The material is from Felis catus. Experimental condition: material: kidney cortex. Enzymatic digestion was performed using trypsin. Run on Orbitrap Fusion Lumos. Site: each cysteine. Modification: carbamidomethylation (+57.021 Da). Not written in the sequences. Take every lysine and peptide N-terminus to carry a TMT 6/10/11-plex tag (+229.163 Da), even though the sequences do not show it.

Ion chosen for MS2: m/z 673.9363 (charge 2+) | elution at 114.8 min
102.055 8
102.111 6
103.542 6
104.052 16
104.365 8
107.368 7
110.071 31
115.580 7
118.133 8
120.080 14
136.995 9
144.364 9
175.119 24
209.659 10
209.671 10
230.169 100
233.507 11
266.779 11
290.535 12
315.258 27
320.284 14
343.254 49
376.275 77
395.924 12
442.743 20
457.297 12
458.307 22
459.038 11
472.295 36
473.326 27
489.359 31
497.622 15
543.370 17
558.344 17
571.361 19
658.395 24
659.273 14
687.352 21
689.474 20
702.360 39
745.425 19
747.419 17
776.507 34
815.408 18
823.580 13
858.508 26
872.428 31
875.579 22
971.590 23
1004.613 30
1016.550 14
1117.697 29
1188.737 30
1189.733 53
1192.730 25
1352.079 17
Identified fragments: 102.055 (immonium E), 230.169 (intact tag), 376.275 (y1), 489.359 (y2), 543.370 (a3), 571.361 (b3), 658.395 (b4), 689.474 (y4), 745.425 (b5), 776.507 (y5), 858.508 (b6), 971.590 (b7)
Peptide: EVLSSILK
Match probability: 0.60
Next best: ELVSSILK [0.25]; SVLESLIK [0.05]
Neutral mass: 1345.858 Da